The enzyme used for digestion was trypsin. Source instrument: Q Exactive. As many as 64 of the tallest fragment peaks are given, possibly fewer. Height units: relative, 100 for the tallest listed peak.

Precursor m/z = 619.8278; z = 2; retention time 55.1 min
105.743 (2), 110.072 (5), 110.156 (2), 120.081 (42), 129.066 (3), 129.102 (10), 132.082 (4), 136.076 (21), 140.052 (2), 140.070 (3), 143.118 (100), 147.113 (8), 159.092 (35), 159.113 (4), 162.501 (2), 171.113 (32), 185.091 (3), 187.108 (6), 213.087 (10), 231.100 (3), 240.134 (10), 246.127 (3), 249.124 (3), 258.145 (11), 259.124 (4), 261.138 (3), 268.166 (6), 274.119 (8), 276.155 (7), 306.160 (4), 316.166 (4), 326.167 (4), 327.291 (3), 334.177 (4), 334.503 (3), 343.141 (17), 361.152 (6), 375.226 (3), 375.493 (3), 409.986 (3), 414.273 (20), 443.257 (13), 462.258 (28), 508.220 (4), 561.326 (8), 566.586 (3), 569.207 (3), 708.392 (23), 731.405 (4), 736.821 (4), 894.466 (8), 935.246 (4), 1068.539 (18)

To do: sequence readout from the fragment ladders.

The precursor ion at m/z 619.8278 carries charge 2+, so its neutral mass is 1237.641 Da.

The y ions, taken from the C-terminus, build up from water plus a proton (19.018):
y1 147.113: +128.095 = K
y2 276.155: +129.042 = E
y3 375.226: +99.071 = V
y4 462.258: +87.032 = S
y5 561.326: +99.068 = V
y6 708.392: +147.066 = F
y7 894.466: +186.074 = W
y9 1068.539: +174.073 = possibly S + S
The whole peptide (MH+) lies 170.11 above the last y ion, matching a gap (could be A + V, or G + L/I, in either order)

The b series goes from the N-terminus, and its starting value is a proton (1.007):
b2 171.113: +170.106 = a gap (could be A + V, or G + L/I, in either order)
b3 258.145: +87.032 = S

Given the precursor mass, the b ion at 258.145 and the y ion at 894.466 break bonds that are 87.04 apart: S

Combined: [gap 170.106]SSWFVSVEK. These steps give only the mass of each gap.

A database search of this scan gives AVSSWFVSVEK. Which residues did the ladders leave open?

170.106 Da is AV, whose residues add up to 170.106.
Total: 1237.634 Da calculated, 1237.641 Da from the precursor.

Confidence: 0.99
Fragment ions:
- 120.081: immonium F
- 129.102: y1-18
- 143.118: a2
- 147.113: y1
- 159.092: immonium W
- 159.113: int. VS-28
- 171.113: b2
- 187.108: int. VS
- 240.134: b3-18
- 258.145: b3
- 274.119: int. SW
- 276.155: y2
- 316.166: int. FVS-18
- 334.177: int. FVS
- 343.141: int. SSW-18
- 361.152: int. SSW
- 375.226: y3
- 462.258: y4
- 508.220: int. SSWF
- 561.326: y5
- 708.392: y6
- 894.466: y7
- 1068.539: y9